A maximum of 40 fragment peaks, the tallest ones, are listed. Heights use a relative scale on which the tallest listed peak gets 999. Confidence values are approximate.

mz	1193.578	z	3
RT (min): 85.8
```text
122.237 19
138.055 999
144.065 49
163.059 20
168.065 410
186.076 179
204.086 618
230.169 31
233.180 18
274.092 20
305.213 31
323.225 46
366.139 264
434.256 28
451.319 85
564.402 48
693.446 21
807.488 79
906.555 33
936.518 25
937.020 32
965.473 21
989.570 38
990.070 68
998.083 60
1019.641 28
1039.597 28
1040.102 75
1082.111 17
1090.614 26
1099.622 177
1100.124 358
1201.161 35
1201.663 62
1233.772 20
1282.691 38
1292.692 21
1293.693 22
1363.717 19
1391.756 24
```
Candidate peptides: {"(+304.21)-EVN(+1581.56)DTLLVNELK(+304.21) with an M+2 precursor": 0.90}
Mods: a TMTpro tag on the N-terminus, an N-glycan of composition HexNAc3Hex6 on N3 and a TMTpro tag on K12 | Formula: C136[13C]14H252N20[15N]4O73 | Intensity explained: 85% | Cleavages seen: 8 of 11 | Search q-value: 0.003 | Source protein: Periostin (POSTN, Q15063) | Residues: 597-608 | Species: Homo sapiens | Precursor neutral mass: 3577.712 Da (M+2 peak)
Identified fragments:
```text
122.237 19 (none)
138.055 999 (HexNAc fragment oxonium)
144.065 49 (HexNAc fragment oxonium)
163.059 20 (none)
168.065 410 (HexNAc-2H2O oxonium)
186.076 179 (HexNAc-H2O oxonium)
204.086 618 (HexNAc oxonium)
230.169 31 (none)
233.180 18 (none)
274.092 20 (none)
305.213 31 (cleaved tag)
323.225 46 (none)
366.139 264 (HexHexNAc oxonium)
434.256 28 (b(1))
451.319 85 (y(1))
564.402 48 (y(2))
693.446 21 (y(3))
807.488 79 (y(4))
906.555 33 (y(5))
936.518 25 (none)
937.020 32 (none)
965.473 21 (none)
989.570 38 (none)
990.070 68 (none)
998.083 60 (Y0++)
1019.641 28 (y(6))
1039.597 28 (none)
1040.102 75 (none)
1082.111 17 (none)
1090.614 26 (none)
1099.622 177 (Y1++)
1100.124 358 (Y1++ isotope)
1201.161 35 (Y2++)
1201.663 62 (Y2++ isotope)
1233.772 20 (y(8))
1282.691 38 (none)
1292.692 21 (none)
1293.693 22 (none)
1363.717 19 (none)
1391.756 24 (none)
```

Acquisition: Sample source (organism): Homo sapiens. Protease: trypsin. The spectra come from Orbitrap Exploris 480, and fragmentation was by HCD.